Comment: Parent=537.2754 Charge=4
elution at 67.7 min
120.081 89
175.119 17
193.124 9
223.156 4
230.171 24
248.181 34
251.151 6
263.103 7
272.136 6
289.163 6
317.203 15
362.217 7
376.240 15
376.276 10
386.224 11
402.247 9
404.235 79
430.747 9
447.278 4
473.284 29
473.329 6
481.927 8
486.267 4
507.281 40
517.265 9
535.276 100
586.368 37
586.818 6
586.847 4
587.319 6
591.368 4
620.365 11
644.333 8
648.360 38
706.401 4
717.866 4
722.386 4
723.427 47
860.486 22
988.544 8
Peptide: (tmt)-SSMLFDTM(ox)QHHLALNR (firm)
Molecular formula: C89[13C]4H149N26[15N]O27S2
Calculated monoisotopic mass: 2145.0662 Da
Error: +2.9 ppm
Share of listed intensity explained: 86%
Bonds covered: 12 of 15
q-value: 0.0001
Taxon: Mus musculus
Neutral mass: 2145.072 Da
Fragment annotation: 175.119 [y1], 289.163 [y2], 402.247 [y3], 473.284 [y4], 586.368 [y5], 723.427 [y6], 362.217 [y6 2+], 860.486 [y7], 430.747 [y7 2+], 988.544 [y8], 317.203 [b1], 404.235 [b2], 535.276 [b3], 648.360 [b4], 272.136 [y2-NH3], 706.401 [y6-NH3], 486.267 [y8-NH3 2+], 386.224 [b2-H2O], 517.265 [b3-H2O], 376.240 [a2], 507.281 [a3], 620.365 [a4], 223.156 [internal HL-CO], 251.151 [internal HL], 263.103 [internal FD], 120.081 [F immonium], 230.171 [tag ion]

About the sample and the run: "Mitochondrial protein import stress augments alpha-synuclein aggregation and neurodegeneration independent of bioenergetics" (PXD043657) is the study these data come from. Organism(s): Mus musculus. Recorded for this sample: material: spinal cord, Triton X-100 insoluble fraction; extract: 0.5% Triton X-100 insoluble fraction. Proteolysis was carried out with trypsin. The measurements were made on Orbitrap Fusion Lumos.